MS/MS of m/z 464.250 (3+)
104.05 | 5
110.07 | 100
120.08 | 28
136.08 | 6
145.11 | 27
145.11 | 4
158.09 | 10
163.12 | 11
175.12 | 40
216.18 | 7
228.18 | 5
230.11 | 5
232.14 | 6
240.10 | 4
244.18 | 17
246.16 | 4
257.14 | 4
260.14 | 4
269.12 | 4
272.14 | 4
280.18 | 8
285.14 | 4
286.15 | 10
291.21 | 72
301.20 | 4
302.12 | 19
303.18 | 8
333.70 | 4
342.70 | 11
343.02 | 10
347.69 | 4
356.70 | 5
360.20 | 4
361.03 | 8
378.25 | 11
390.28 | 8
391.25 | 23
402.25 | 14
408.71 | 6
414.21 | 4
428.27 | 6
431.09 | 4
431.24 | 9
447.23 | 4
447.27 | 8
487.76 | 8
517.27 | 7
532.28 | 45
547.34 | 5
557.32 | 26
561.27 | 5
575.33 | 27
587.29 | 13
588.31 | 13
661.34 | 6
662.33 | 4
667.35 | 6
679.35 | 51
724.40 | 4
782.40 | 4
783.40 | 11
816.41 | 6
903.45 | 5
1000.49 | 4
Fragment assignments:
175.12 y1 +R
303.18 y2 +Q
431.24 y3 +Q
532.28 y4 +T
679.35 y5 +F
816.41 y6 +H
408.71 y6 2+
903.45 y7 +S
1000.49 y8 +P
244.18 b1 +(itraq4)-V
391.25 b2 +F
575.33 b4 +PS
356.70 b5 2+ +H
158.09 y1-NH3
286.15 y2-NH3
414.21 y3-NH3
661.34 y5-H2O
662.33 y5-NH3
557.32 b4-H2O
347.69 b5-H2O 2+
216.18 a1
547.34 a4
230.11 internal TQ
257.14 internal HF-CO
285.14 internal HF
110.07 imm(H)
120.08 imm(F)
145.11 intact tag
Shortlist:
#1 (itraq4)-VFPSHFTQQR (0.99)
Modified residues: an iTRAQ 4-plex tag on the N-terminus
Molecular formula: C61[13C]3H95N18[15N]O16
Calculated monoisotopic mass: 1389.7275 Da
Bond coverage: 9 of 9
From protein: E3 ubiquitin-protein ligase HUWE1 (Huwe1, Q7TMY8)
Position in protein: 3346-3355
Protein's organism: Mus musculus
Precursor neutral mass: 1389.728 Da

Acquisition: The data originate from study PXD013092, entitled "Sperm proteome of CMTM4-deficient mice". Sample: Mus musculus. Sample details: material: sperm; itraq mix: Cmtm4 knockout and wild type. The peptides result from digestion with trypsin. Instrument for these spectra: Q Exactive.